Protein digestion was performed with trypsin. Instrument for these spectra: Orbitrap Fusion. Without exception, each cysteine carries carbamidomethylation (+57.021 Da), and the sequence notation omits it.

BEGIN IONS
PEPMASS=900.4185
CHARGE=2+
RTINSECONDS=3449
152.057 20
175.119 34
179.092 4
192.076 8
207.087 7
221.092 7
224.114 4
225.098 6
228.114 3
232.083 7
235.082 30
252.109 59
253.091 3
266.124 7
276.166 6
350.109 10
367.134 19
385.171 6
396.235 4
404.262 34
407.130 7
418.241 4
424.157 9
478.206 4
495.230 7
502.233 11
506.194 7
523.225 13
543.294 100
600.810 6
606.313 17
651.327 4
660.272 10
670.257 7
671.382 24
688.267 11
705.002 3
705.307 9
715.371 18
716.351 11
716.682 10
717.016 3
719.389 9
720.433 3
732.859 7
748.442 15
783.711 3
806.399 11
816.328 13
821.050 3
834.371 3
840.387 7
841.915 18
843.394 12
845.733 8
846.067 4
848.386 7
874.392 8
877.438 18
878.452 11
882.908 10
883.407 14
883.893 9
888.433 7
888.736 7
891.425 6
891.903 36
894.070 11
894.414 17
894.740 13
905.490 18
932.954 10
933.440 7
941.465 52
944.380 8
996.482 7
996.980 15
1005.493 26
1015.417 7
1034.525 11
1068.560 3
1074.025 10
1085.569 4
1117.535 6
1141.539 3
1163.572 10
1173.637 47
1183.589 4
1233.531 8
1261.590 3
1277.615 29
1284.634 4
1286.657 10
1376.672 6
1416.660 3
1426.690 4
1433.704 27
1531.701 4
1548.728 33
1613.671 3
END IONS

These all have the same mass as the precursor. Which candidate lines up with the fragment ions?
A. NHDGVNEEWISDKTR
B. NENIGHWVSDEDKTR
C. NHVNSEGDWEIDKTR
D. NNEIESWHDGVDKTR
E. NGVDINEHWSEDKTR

Candidate A. Matched b and y ions per candidate: 16 for A, 4 for B, 6 for C, 4 for D and 4 for E.

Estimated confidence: very strong
Assignments:
175.119  y1
276.166  y2
404.262  y3
606.313  y5
905.490  y7
1034.525  y8
1163.572  y9
1277.615  y10
1376.672  y11
1433.704  y12
1548.728  y13
843.394  y14^2+
252.109  b2
367.134  b3
424.157  b4
523.225  b5
1416.660  y12-NH3
1531.701  y13-NH3
235.082  b2-NH3
350.109  b3-NH3
407.130  b4-NH3
506.194  b5-NH3
224.114  a2
495.230  a5
891.425  p-H2O^2+
891.903  p-NH3^2+
502.233  int WISD
Looks chimeric with: YGENSHQQAAFYTDGSNRPGVATAR (3+), giving b2 221.092, y4 418.241, y7 671.382, b6 688.267, b7 816.328, b8 944.380, b9 1015.417, b11 1233.531